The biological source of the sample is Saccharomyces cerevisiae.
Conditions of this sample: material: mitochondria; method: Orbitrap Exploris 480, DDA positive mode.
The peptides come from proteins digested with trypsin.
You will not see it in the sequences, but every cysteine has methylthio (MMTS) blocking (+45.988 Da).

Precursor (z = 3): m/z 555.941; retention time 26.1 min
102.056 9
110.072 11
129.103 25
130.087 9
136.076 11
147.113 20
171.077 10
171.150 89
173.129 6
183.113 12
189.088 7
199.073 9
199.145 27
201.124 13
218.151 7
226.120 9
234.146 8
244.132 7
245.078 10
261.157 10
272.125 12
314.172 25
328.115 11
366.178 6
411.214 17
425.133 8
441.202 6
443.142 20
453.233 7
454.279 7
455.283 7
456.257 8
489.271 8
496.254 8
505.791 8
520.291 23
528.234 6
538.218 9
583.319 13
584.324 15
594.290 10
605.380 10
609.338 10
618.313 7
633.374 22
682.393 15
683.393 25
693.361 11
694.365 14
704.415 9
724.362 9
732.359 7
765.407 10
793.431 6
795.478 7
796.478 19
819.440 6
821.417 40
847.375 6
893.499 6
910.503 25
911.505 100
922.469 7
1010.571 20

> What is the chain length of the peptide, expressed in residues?
The peptide has 14 residues.

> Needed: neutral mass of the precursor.
1664.801 Da, obtained as 3 × (m/z − 1.00728).

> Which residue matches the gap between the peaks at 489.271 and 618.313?
The residue mass of glutamate (E) is 129.043, which matches the gap of 129.042.

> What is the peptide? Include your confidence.
YRVTIADDNEDLNK (confidence 99%)

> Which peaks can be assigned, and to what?
102.056 = immonium E; 129.103 = y1-18; 130.087 = y1-17; 136.076 = immonium Y; 147.113 = y1; 244.132 = y2-17; 261.157 = y2; 489.271 = y4; 520.291 = b4; 605.380 = a5; 618.313 = y5; 633.374 = b5; 704.415 = b6; 732.359 = y6; 819.440 = b7; 847.375 = y7